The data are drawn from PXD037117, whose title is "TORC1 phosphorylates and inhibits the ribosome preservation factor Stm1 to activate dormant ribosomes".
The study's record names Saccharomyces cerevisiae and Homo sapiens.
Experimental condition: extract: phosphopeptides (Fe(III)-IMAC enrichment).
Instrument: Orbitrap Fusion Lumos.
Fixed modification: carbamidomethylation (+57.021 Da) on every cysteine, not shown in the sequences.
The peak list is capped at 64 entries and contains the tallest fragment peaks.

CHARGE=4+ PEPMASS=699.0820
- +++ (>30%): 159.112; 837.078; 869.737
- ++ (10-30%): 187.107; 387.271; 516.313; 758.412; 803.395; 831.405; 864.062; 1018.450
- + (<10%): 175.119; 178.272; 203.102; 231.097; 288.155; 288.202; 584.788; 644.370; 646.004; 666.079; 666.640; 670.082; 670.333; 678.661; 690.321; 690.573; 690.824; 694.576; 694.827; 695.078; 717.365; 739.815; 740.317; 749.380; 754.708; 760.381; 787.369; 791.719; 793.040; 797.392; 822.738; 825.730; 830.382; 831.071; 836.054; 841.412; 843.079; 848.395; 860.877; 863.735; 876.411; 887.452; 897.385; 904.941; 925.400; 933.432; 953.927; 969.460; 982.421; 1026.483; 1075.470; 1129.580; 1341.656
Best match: SVTEEVDRVNS(+79.97)RPDELENQEVLR (likely, 80%); SVT(+79.97)EEVDRVNSRPDELENQEVLR (unlikely, 15%)
Fragment assignments for the leading candidate: 159.11 = a2, 175.12 = y1, 187.11 = b2, 203.10 = internal TE-CO, 231.10 = internal TE, 288.16 = b3, 288.20 = y2, 387.27 = y3, 516.31 = y4, 644.37 = y5, 678.66 = y16^3+, 694.58 = precursor-H2O^4+, 694.83 = precursor-NH3^4+, 695.08 = precursor-NH3^4+ 13C, 749.38 = y12^2+, 758.41 = y6, 793.04 = y19^3+, 848.40 = b15-H3PO4^2+, 869.74 = y21^3+, 887.45 = y7, 897.39 = b15^2+, 904.94 = b16-H3PO4^2+, 953.93 = b16^2+, 969.46 = b17-H3PO4^2+, 1018.45 = b17^2+, 1026.48 = b18-H3PO4^2+, 1075.47 = b18^2+, 1341.66 = y11